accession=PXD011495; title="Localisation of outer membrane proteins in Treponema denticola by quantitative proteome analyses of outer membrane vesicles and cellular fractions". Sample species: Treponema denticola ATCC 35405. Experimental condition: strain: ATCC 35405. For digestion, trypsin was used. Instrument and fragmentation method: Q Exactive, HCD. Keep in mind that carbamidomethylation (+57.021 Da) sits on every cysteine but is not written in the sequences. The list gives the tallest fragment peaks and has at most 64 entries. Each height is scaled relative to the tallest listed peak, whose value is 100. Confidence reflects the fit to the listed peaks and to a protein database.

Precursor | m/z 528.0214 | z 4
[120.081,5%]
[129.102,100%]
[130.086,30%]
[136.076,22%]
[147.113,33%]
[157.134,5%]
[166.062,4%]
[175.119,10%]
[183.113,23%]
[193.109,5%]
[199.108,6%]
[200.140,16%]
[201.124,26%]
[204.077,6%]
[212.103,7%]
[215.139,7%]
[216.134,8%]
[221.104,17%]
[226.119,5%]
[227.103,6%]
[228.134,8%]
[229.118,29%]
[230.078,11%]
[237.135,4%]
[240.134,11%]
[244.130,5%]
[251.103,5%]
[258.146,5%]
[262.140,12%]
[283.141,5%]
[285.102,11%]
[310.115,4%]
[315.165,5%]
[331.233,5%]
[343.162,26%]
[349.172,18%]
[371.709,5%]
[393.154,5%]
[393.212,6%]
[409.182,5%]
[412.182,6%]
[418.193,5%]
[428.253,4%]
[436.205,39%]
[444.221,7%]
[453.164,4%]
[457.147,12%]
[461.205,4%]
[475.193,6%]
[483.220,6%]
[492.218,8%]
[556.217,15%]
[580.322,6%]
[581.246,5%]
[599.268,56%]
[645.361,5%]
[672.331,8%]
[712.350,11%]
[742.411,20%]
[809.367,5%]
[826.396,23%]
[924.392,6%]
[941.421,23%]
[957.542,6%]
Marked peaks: 147.113 y1, 331.233 y3, 645.361 y6, 742.411 y7, 371.709 y7^2, 957.542 y9, 285.102 b2, 457.147 b4, 556.217 b5, 129.102 y1-H2O, 130.086 y1-NH3, 221.104 b2-CH4SO, 393.154 b4-CH4SO, 492.218 b5-CH4SO
Peptide: M(ox)HGDVPEKEISKPNAEALK
Posterior probability: 90%
PTMs: oxidation on M1 | Elemental formula: C90H149N25O31S | Calculated monoisotopic mass: 2108.0572 Da | Share of listed intensity explained: 33% | Protein match: Formate--tetrahydrofolate ligase (fhs, Q73RR6) | Residues: 334-352 | Taxon: Treponema denticola | Neutral mass: 2108.056 Da | Order not shown by the fragments: M1-H2, G3-D4, P6-I10, S11-K12, N14-E16, A17-L18